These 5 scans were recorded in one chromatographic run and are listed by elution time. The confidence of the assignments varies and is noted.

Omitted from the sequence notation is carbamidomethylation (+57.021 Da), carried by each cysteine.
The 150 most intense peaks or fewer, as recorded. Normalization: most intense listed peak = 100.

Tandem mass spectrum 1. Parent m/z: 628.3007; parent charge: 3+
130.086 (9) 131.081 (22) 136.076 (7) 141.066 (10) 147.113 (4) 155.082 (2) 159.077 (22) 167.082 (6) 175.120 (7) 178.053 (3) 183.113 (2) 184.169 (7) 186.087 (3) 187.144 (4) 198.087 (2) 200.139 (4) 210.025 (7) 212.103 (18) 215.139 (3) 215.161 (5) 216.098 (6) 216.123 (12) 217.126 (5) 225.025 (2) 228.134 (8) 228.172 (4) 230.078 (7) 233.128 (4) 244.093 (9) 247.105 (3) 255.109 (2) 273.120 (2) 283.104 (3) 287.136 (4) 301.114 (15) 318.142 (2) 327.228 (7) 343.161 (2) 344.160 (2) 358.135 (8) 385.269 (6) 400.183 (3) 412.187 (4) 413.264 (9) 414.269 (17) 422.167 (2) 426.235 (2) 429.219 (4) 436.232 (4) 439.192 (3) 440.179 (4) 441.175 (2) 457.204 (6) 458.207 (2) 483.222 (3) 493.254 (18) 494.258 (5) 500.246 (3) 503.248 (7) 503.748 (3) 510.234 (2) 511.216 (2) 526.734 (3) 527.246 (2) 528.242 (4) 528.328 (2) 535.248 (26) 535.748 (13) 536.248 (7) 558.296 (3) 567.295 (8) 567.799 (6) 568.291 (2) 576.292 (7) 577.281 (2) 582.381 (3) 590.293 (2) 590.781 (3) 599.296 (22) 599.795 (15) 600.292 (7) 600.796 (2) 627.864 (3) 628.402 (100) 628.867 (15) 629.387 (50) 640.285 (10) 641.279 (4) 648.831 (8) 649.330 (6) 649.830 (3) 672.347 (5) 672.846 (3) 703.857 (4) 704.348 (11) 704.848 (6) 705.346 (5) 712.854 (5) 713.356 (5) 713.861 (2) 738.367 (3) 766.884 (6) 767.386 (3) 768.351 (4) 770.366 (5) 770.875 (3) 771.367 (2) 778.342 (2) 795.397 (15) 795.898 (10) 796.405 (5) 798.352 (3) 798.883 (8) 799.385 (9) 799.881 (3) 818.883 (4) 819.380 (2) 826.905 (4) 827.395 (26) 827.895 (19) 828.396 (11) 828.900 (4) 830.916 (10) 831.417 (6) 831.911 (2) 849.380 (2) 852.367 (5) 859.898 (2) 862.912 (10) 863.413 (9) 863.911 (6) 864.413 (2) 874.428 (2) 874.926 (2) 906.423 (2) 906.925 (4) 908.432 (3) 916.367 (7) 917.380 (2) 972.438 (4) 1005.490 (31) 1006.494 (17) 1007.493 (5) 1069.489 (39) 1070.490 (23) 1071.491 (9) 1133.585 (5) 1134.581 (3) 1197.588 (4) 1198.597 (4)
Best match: ASAGGNQ[+0.9840]VKPGFQM[+15.9949]GGGFR
Probability: 50%
Runners-up: ASAGGN[+0.9840]QVKPGFQM[+15.9949]GGGFR, 50%
What each peak is under the best match: 131.081 a2 | 141.066 b2-H2O | 155.082 internal-PG | 159.077 b2 | 175.120 y1 | 186.087 internal-AGG | 198.087 internal-SAG-H2O | 212.103 b3-H2O | 216.098 internal-SAG | 228.172 internal-VK | 244.093 internal-NQ[+0.9840] | 273.120 internal-SAGG | 287.136 b4 | 301.114 internal-GNQ[+0.9840] | 343.161 internal-NQ[+0.9840]V | 344.160 b5 | 358.135 internal-GGNQ[+0.9840] | 400.183 internal-GNQ[+0.9840]V | 436.232 y4 | 441.175 b6-NH3 | 493.254 y5 | 494.258 y5 isotope | 503.248 y10-CH4SO²⁺ | 503.748 y10-CH4SO²⁺ isotope | 526.734 y10-NH3²⁺ | 535.248 y10²⁺ | 535.748 y10²⁺ isotope | 536.248 y10²⁺ 2nd isotope | 567.295 y11-CH4SO²⁺ | 567.799 y11-CH4SO²⁺ isotope | 576.292 y6-CH4SO | 590.781 y11-NH3²⁺ | 599.296 y11²⁺ | 599.795 y11²⁺ isotope | 600.292 y11²⁺ 2nd isotope | 600.796 y11²⁺ 3rd isotope | 640.285 y6 | 648.831 y12²⁺ | 649.330 y12²⁺ isotope | 649.830 y12²⁺ 2nd isotope | 704.348 y7-CH4SO | 705.346 y7-CH4SO isotope | 713.356 y13²⁺ | 713.861 y13²⁺ isotope | 766.884 y15-CH4SO²⁺ | 767.386 y15-CH4SO²⁺ isotope | 768.351 y7 | 770.366 y14²⁺ | 770.875 y14²⁺ isotope | 795.397 y16-CH4SO²⁺ | 795.898 y16-CH4SO²⁺ isotope | 796.405 y16-CH4SO²⁺ 2nd isotope | 798.883 y15²⁺ | 799.385 y15²⁺ isotope | 799.881 y15²⁺ 2nd isotope | 818.883 y16-NH3²⁺ | 819.380 y16-NH3²⁺ isotope | 827.395 y16²⁺ | 827.895 y16²⁺ isotope | 828.396 y16²⁺ 2nd isotope | 828.900 y16²⁺ 3rd isotope | 830.916 y17-CH4SO²⁺ | 831.417 y17-CH4SO²⁺ isotope | 862.912 y17²⁺ | 863.413 y17²⁺ isotope | 863.911 y17²⁺ 2nd isotope | 864.413 y17²⁺ 3rd isotope | 874.428 y18-CH4SO²⁺ | 874.926 y18-CH4SO²⁺ isotope | 906.423 y18²⁺ | 906.925 y18²⁺ isotope | 972.438 y9 | 1005.490 y10-CH4SO | 1006.494 y10-CH4SO isotope | 1007.493 y10-CH4SO 2nd isotope | 1069.489 y10 | 1070.490 y10 isotope | 1071.491 y10 2nd isotope | 1133.585 y11-CH4SO | 1134.581 y11-CH4SO isotope | 1197.588 y11 | 1198.597 y11 isotope

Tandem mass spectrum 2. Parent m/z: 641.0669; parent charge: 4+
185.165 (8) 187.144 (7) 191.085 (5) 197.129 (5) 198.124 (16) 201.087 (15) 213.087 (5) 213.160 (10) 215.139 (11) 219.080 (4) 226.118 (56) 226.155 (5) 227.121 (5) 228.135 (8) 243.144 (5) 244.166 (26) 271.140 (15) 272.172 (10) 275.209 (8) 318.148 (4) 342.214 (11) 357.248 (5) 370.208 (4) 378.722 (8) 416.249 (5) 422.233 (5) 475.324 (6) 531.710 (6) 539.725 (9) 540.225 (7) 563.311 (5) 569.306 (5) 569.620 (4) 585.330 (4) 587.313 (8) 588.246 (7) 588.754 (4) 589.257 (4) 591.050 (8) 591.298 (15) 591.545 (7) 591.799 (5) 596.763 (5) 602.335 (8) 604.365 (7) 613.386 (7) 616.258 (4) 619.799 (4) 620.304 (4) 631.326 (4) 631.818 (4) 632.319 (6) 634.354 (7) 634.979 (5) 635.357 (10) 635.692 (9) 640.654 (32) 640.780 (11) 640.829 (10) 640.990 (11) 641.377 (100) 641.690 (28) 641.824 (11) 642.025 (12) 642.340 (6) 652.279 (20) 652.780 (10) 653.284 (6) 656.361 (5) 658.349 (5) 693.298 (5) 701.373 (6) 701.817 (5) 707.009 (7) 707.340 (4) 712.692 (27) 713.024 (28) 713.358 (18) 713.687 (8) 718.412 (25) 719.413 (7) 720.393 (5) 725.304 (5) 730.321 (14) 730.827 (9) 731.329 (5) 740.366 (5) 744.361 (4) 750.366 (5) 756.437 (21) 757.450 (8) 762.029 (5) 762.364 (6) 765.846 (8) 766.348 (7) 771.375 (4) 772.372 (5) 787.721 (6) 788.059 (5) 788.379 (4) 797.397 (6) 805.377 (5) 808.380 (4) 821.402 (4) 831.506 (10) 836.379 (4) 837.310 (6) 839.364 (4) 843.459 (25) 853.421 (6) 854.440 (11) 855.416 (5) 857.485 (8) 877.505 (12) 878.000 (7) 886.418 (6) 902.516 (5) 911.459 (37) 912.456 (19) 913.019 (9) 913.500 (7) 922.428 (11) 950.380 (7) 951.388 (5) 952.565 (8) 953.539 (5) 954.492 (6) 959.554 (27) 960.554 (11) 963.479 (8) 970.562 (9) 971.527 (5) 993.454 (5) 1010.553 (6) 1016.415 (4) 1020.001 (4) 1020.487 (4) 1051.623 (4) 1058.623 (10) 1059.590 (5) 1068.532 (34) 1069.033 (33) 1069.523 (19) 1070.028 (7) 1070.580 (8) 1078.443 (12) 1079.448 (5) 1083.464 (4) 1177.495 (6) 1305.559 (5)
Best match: AEPQPDNDEHELQVGAINESIKK
Probability: 90%
Mods: none; Error: -0.8 ppm; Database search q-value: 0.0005; Order taken from the database: A1-E2, P3-Q4, D6-Q13, G15-A16, S20-I21
What each peak is: 201.087 b2 | 228.135 internal-VGA | 275.209 y2 | 416.249 y7²⁺ | 475.324 y4 | 585.330 y11-NH3²⁺ | 591.050 y21⁴⁺ | 591.298 y21⁴⁺ isotope | 591.545 y21⁴⁺ 2nd isotope | 591.799 y21⁴⁺ 3rd isotope | 604.365 y5 | 712.692 y19³⁺ | 713.024 y19³⁺ isotope | 713.358 y19³⁺ 2nd isotope | 713.687 y19³⁺ 3rd isotope | 718.412 y6 | 719.413 y6 isotope | 787.721 y21³⁺ | 788.059 y21³⁺ isotope | 922.428 b17²⁺ | 959.554 y9 | 960.554 y9 isotope | 1020.001 y18²⁺ | 1058.623 y10 | 1068.532 y19²⁺ | 1069.033 y19²⁺ isotope

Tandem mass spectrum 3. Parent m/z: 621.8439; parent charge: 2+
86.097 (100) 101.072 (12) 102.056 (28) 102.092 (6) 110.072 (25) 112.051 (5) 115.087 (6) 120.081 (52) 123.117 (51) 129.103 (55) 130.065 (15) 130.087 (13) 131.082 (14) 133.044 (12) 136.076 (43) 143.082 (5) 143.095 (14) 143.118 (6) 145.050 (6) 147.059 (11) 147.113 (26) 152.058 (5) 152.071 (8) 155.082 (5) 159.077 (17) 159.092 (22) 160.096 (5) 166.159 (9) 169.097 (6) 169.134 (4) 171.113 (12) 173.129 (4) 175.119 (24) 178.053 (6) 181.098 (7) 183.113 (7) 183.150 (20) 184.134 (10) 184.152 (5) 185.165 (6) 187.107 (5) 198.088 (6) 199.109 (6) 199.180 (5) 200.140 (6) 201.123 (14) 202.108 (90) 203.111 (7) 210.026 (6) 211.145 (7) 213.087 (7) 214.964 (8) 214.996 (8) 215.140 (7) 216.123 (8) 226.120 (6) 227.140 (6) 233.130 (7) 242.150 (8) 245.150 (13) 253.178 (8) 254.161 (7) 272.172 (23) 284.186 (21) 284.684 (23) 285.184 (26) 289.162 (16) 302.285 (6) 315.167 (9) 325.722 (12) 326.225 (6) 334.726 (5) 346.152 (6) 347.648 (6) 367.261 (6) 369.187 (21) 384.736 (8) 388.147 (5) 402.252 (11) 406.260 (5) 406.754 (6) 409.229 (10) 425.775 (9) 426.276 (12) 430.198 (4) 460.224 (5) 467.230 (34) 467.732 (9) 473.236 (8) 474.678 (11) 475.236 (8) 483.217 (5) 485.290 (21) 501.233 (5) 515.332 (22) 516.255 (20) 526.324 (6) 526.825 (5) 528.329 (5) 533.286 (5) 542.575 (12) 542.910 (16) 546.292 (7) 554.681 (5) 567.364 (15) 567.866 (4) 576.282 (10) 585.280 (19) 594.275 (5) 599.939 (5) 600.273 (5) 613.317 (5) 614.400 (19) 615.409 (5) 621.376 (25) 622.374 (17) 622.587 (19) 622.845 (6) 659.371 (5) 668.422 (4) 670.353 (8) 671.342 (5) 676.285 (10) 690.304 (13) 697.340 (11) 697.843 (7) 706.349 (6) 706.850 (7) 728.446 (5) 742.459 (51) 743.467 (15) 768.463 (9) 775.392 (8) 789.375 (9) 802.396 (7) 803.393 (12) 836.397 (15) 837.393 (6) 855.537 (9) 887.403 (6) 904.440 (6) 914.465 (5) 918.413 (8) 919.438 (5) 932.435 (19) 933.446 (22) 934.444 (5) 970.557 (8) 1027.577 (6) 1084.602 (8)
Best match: ASGGN[+0.9840]IQVLINR
Probability: 98%
Mods: deamidation on N5; Error: +0.4 ppm; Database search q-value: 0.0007; Order taken from the database: A1-S2
What each peak is: 86.097 L/I immonium | 101.072 Q immonium | 131.082 a2 | 159.077 b2 | 175.119 y1 | 198.088 b3-H2O | 289.162 y2 | 388.147 b5 | 402.252 y3 | 473.236 a6 | 483.217 b6-H2O | 501.233 b6 | 515.332 y4 | 614.400 y5 | 615.409 y5 isotope | 742.459 y6 | 743.467 y6 isotope | 855.537 y7 | 970.557 y8 | 1027.577 y9 | 1084.602 y10

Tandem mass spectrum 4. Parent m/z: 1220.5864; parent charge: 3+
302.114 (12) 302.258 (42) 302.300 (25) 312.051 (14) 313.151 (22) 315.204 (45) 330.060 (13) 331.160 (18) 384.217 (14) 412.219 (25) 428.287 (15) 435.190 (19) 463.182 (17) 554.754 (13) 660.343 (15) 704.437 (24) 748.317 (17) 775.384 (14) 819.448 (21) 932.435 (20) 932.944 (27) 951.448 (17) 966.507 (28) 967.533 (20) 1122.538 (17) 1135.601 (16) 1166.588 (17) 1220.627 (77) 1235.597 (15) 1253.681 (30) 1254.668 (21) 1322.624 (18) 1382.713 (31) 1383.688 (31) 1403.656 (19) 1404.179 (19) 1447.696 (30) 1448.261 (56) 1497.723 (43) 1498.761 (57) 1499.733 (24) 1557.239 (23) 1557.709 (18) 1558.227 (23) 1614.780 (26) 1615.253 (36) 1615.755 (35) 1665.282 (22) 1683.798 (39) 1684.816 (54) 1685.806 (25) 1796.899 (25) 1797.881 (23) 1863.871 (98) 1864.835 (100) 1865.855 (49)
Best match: TAGTVDGYSYSTAN[+0.9840]KTSGVLWDESSLFDYLLAPK as its M+2 isotope
Probability: 90%
Mods: deamidation on N14; Order taken from the database: T1-T4, G7-V19, S24-L26, Y29-L30, A32-K34
What each peak is: 313.151 b4-H2O | 315.204 y3 | 331.160 b4 | 412.219 b5-H2O | 428.287 y4 | 704.437 y6 | 819.448 y7 | 966.507 y8 | 1253.681 y11 | 1382.713 y12 | 1497.723 y13 | 1557.239 y28²⁺ | 1614.780 y29²⁺ | 1683.798 y14 | 1684.816 y14 isotope | 1685.806 y14 2nd isotope | 1796.899 y15

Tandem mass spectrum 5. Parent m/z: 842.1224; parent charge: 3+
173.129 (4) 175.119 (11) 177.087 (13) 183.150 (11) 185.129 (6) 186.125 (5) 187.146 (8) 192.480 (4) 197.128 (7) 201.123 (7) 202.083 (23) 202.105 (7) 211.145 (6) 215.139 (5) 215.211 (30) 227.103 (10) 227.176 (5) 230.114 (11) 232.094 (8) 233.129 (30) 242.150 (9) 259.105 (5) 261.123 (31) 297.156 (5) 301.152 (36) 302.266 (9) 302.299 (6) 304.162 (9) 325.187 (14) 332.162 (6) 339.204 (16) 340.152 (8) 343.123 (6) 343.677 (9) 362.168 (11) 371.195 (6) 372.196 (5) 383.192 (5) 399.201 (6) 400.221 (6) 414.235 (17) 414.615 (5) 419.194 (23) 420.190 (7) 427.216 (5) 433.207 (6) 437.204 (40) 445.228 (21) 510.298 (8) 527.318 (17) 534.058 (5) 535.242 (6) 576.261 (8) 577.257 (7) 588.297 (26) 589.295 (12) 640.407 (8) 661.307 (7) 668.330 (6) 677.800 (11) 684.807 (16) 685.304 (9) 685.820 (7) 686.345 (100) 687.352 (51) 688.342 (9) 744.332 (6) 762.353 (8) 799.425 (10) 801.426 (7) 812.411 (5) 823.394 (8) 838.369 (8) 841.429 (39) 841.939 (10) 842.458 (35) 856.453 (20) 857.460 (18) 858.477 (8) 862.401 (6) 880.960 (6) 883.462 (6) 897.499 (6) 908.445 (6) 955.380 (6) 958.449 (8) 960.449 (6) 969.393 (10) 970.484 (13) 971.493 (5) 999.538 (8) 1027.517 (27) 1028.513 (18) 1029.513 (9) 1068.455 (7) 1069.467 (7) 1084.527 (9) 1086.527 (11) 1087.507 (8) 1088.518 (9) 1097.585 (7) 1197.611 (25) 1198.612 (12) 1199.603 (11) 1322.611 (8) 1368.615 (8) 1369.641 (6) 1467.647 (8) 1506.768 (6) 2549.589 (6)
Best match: SNVLLLGAELSDIGLGNGLPGVEER as its M+2 isotope
Probability: 99%
Mods: none; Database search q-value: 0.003; Order taken from the database: S1-N2, G7-E9, L10-I13, G14-L15, P20-V22
What each peak is: 175.119 y1 | 202.083 b2 | 242.150 internal-LGA | 301.152 b3 | 304.162 y2 | 325.187 internal-GLPG | 343.677 y6²⁺ | 371.195 internal-LGAE | 383.192 internal-PGVE | 400.221 y7²⁺ | 414.235 b4 | 433.207 y3 | 510.298 b5-NH3 | 527.318 b5 | 640.407 b6 | 668.330 y6-H2O | 686.345 y6 | 687.352 y6 isotope | 799.425 y7 | 856.453 y8 | 857.460 y8 isotope | 897.499 b9 | 970.484 y9 | 971.493 y9 isotope | 1027.517 y10 | 1028.513 y10 isotope | 1029.513 y10 2nd isotope | 1197.611 y12 | 1198.612 y12 isotope

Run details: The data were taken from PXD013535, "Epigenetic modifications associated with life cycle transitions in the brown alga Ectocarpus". Species of origin: Ectocarpus siliculosus. Histones acid-extracted from isolated nuclei, TCA-precipitated, separated on 14% SDS-PAGE; bands excised and digested with trypsin/LysC (or chymotrypsin, ArgC, elastase); nanoLC-MS/MS on Q Exactive HF-X or TripleTOF 6600, Mascot search. Conditions of this sample: strain: Ec32; material: histones from isolated nuclei; extract: acid-extracted histones, SDS-PAGE gel band, protease digest. Enzyme: trypsin. Measured on Q Exactive HF-X (HCD).